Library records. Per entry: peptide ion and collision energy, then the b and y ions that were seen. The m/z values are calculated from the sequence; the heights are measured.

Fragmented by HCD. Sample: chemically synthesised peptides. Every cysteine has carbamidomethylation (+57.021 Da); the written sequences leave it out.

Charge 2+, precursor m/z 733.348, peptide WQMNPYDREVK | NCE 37
* 147.1128; 13 (y1)
* 246.1812; 12 (y2)
* 315.1452; 63 (b2)
* 446.1856; 7 (b3)
* 453.7376; 11 (y7++)
* 531.3250; 36 (y4)
* 646.3519; 3 (y5)
* 809.4152; 4 (y6)
* 906.4680; 100 (y7)
* 1020.5109; 49 (y8)
* 1151.5514; 100 (y9)
* 1279.6100; 10 (y10)

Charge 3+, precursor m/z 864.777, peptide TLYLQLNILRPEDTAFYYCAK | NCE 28
* 147.1128; 13 (y1)
* 215.1390; 75 (b2)
* 218.1499; 8 (y2)
* 378.2024; 53 (b3)
* 491.2864; 9 (b4)
* 541.2439; 20 (y4)
* 619.3450; 5 (b5)
* 704.3073; 13 (y5)
* 760.8456; 33 (y12++)
* 817.3876; 32 (y13++)
* 851.3756; 11 (y6)
* 873.9296; 13 (y14++)
* 922.4128; 8 (y7)
* 930.9511; 62 (y15++)
* 987.4931; 75 (y16++)
* 1023.4604; 15 (y8)
* 1051.5225; 100 (y17++)
* 1108.0645; 76 (y18++)
* 1138.4874; 6 (y9)
* 1189.5961; 93 (y19++)
* 1228.7412; 5 (b10)
* 1364.5828; 21 (y11)
* 1569.8635; 4 (b13)

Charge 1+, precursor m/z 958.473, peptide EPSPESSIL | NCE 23
* 227.1026; 8 (b2)
* 314.1347; 31 (b3)
* 411.1874; 5 (b4)
* 419.2500; 4 (y4)
* 540.2300; 11 (b5)
* 627.2620; 13 (b6)
* 645.3454; 100 (y6)
* 714.2941; 24 (b7)
* 732.3774; 26 (y7)
* 827.3781; 87 (b8)
* 829.4302; 6 (y8)

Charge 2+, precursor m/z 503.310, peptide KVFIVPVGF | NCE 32
* 166.0863; 100 (y1)
* 223.1077; 89 (y2)
* 322.1761; 6 (y3)
* 342.7258; 8 (b6++)
* 375.2391; 9 (b3)
* 419.2289; 39 (y4)
* 488.3231; 19 (b4)
* 518.2973; 10 (y5)
* 587.3915; 98 (b5)
* 684.4443; 15 (b6)
* 783.5127; 25 (b7)
* 840.5342; 13 (b8)

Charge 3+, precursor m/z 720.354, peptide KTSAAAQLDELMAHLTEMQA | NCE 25
* 218.1135; 14 (y2)
* 329.6796; 2 (b7++)
* 349.1540; 6 (y3)
* 443.7351; 2 (b9++)
* 459.2562; 2 (b5)
* 478.1966; 1 (y4)
* 508.2564; 6 (b10++)
* 530.2933; 2 (b6)
* 564.7984; 4 (b11++)
* 630.3187; 2 (b12++)
* 658.3519; 5 (b7)
* 734.3666; 6 (b14++)
* 771.4359; 3 (b8)
* 790.9087; 11 (b15++)
* 841.4326; 23 (b16++)
* 886.4629; 3 (b9)
* 905.9538; 100 (b17++)
* 971.4741; 50 (b18++)
* 1015.5055; 5 (b10)
* 1035.5034; 4 (b19++)
* 1128.5895; 2 (b11)

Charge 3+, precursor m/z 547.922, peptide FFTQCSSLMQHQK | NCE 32
* 147.1128; 34 (y1)
* 275.1714; 24 (y2)
* 295.1441; 41 (b2)
* 396.1918; 8 (b3)
* 412.2303; 52 (y3)
* 479.7424; 13 (y8++)
* 540.2889; 28 (y4)
* 559.7577; 52 (y9++)
* 623.7870; 23 (y10++)
* 671.3293; 59 (y5)
* 674.3109; 100 (y11++)
* 684.2972; 7 (b11++)
* 747.8450; 24 (y12++)
* 784.4134; 38 (y6)
* 871.4454; 44 (y7)
* 958.4775; 49 (y8)
* 1102.4696; 10 (b9)
* 1118.5082; 90 (y9)

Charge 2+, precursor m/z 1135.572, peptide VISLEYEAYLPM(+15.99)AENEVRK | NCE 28
* 213.1598; 5 (b2)
* 300.1918; 5 (b3)
* 303.2139; 5 (y2)
* 402.2823; 5 (y3)
* 542.3184; 10 (b5)
* 645.3679; 5 (y5)
* 705.3818; 8 (b6)
* 834.4244; 8 (b7)
* 845.4476; 3 (y7)
* 864.9167; 8 (y14++)
* 905.4615; 18 (b8)
* 929.4380; 5 (y15++)
* 985.9800; 5 (y16++)
* 1029.4961; 15 (y17++)
* 1068.5248; 21 (b9)
* 1089.5358; 100 (y9)
* 1181.6089; 10 (b10)
* 1202.6198; 26 (y10)
* 1365.6831; 18 (y11)
* 1436.7202; 13 (y12)
* 1565.7628; 8 (y13)

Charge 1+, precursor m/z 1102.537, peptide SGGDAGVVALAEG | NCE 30
* 317.1092; 25 (b4)
* 445.1678; 35 (b6)
* 544.2361; 100 (b7)
* 643.3046; 59 (b8)
* 714.3417; 59 (b9)
* 827.4258; 33 (b10)
* 898.4629; 19 (b11)

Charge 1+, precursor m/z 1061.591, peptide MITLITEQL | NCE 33
* 132.1019; 2 (y1)
* 245.1318; 42 (b2)
* 260.1605; 11 (y2)
* 346.1795; 100 (b3)
* 389.2031; 2 (y3)
* 459.2636; 46 (b4)
* 490.2508; 3 (y4)
* 572.3477; 8 (b5)
* 673.3953; 5 (b6)

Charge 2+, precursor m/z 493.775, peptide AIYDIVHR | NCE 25
* 175.1190; 9 (y1)
* 185.1284; 32 (b2)
* 262.6688; 2 (y4++)
* 312.1779; 9 (y2)
* 320.1823; 2 (y5++)
* 348.1918; 4 (b3)
* 401.7140; 67 (y6++)
* 411.2463; 19 (y3)
* 458.2560; 11 (y7++)
* 463.2187; 9 (b4)
* 524.3303; 19 (y4)
* 576.3028; 3 (b5)
* 639.3573; 33 (y5)
* 675.3712; 2 (b6)
* 802.4206; 100 (y6)
* 812.4301; 3 (b7)

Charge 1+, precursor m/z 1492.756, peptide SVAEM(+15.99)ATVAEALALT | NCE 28
* 605.2599; 21 (b6)
* 706.3076; 29 (b7)
* 805.3760; 55 (b8)
* 876.4131; 47 (b9)
* 1005.4557; 47 (b10)
* 1076.4928; 100 (b11)
* 1189.5769; 72 (b12)
* 1260.6140; 64 (b13)
* 1373.6981; 30 (b14)

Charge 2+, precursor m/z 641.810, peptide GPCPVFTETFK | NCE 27
* 147.1128; 3 (y1)
* 155.0815; 11 (b2)
* 294.1812; 3 (y2)
* 315.1122; 50 (b3)
* 395.2289; 5 (y3)
* 484.7580; 4 (y8++)
* 511.2333; 2 (b5)
* 524.2715; 3 (y4)
* 564.7733; 15 (y9++)
* 613.2997; 6 (y10++)
* 625.3192; 9 (y5)
* 658.3018; 2 (b6)
* 772.3876; 12 (y6)
* 871.4560; 5 (y7)
* 968.5088; 100 (y8)
* 1128.5394; 16 (y9)

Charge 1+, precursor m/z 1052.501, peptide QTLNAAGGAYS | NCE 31
* 230.1135; 87 (b2)
* 269.1132; 53 (y2)
* 343.1976; 40 (b3)
* 457.2405; 53 (b4)
* 525.2303; 33 (y6)
* 528.2776; 100 (b5)
* 599.3148; 53 (b6)
* 784.3948; 47 (b9)
* 947.4581; 60 (b10)

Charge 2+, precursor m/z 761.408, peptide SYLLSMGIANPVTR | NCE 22
* 175.1190; 7 (y1)
* 251.1026; 22 (b2)
* 276.1666; 7 (y2)
* 364.1867; 53 (b3)
* 472.2878; 34 (y4)
* 477.2708; 19 (b4)
* 479.7606; 2 (y9++)
* 523.2766; 3 (y10++)
* 564.3028; 7 (b5)
* 579.8186; 11 (y11++)
* 586.3307; 40 (y5)
* 636.3607; 16 (y12++)
* 657.3679; 69 (y6)
* 695.3433; 10 (b6)
* 752.3647; 50 (b7)
* 770.4519; 25 (y7)
* 827.4734; 100 (y8)
* 865.4488; 17 (b8)
* 936.4859; 10 (b9)
* 958.5139; 37 (y9)
* 1045.5459; 65 (y10)
* 1050.5288; 8 (b10)
* 1158.6300; 21 (y11)
* 1271.7140; 5 (y12)